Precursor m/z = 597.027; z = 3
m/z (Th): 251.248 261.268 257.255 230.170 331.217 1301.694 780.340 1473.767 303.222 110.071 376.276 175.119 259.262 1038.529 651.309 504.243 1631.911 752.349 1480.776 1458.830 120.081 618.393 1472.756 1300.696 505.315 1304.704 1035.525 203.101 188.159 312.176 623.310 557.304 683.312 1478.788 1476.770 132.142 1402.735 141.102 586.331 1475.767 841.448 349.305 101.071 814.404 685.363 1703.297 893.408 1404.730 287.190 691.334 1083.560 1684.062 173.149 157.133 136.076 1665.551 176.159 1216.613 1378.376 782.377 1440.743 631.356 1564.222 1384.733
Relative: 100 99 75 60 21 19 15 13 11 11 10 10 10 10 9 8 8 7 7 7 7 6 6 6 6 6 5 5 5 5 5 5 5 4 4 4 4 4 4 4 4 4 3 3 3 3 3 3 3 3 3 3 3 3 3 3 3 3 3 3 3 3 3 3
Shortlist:
* [TMT6plex]-TPEQEK[TMT6plex]IEK[TMT6plex] - fairly confident
Mods: a TMT 6/10/11-plex tag on the N-terminus, a TMT 6/10/11-plex tag on K6 and a TMT 6/10/11-plex tag on K9
Formula: C71[13C]12H140N15[15N]3O24
Matched intensity: 12%
Protein's organism: Mytilus galloprovincialis
Neutral mass: 1788.059 Da
Order not shown by the fragments: P2-E3
Fragment annotation:
101.071	imm. Q
303.222	a1+
331.217	b1+
376.276	y1+
505.315	y2+
557.304	b3+
586.331	b6++
618.393	y3+
685.363	b4+
814.404	b5+
1458.830	y8+

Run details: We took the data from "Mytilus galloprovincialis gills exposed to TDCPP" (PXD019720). Biological source: Mytilus galloprovincialis. Conditions of this sample: run type: fraction series; material: gills; mixed conditions: control, solvent control (acetone) and TDCPP 10 µg/L at 7 and 28 days; extract: high pH reversed-phase peptide fraction; fraction: fraction 3. enzyme=trypsin. The mass spectrometer used for acquisition was LTQ Orbitrap Elite.